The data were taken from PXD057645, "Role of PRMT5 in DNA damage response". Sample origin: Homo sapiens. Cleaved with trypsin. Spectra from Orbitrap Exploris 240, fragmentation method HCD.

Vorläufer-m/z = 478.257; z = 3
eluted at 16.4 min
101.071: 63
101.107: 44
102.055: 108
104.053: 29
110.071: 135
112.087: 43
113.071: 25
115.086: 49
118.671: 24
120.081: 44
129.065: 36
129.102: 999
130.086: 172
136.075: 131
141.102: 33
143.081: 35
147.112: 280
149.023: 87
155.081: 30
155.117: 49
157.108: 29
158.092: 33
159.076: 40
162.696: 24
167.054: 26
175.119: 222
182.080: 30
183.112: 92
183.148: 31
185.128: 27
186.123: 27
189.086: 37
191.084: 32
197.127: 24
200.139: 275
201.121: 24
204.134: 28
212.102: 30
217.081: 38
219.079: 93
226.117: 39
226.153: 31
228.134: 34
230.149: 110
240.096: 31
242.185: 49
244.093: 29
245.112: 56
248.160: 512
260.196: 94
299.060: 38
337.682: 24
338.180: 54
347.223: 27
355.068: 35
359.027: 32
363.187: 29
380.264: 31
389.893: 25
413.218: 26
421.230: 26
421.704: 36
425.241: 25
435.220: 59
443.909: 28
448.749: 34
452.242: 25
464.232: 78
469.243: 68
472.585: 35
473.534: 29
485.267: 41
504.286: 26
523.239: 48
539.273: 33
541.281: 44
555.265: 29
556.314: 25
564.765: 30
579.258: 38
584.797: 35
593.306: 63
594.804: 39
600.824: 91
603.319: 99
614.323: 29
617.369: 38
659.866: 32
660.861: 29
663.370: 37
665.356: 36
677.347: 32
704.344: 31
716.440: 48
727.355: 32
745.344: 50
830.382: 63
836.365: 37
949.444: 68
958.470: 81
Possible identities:
- NLKKIEQDTDTK, highly likely
Protein: Insulin-like growth factor 2 mRNA-binding protein 3 (IGF2BP3, O00425); Precursor neutral mass: 1431.749 Da; Stretches of unproven order: E6-Q7
Annotated peaks: 147.11: y1, 248.16: y2, 363.19: y3, 464.23: y4, 579.26: y5, 836.37: y7, 949.44: y8, 539.27: y9^2, 603.32: y10^2, 659.87: y11^2, 228.13: b2, 485.27: b8^2, 593.31: b10^2, 129.10: y1-H2O, 130.09: y1-NH3, 230.15: y2-H2O, 594.80: y10-NH3^2, 584.80: b10-NH3^2, 200.14: a2, 472.59: prec-NH3^3, 101.07: imm(Q), 101.11: imm(K), 102.06: imm(E)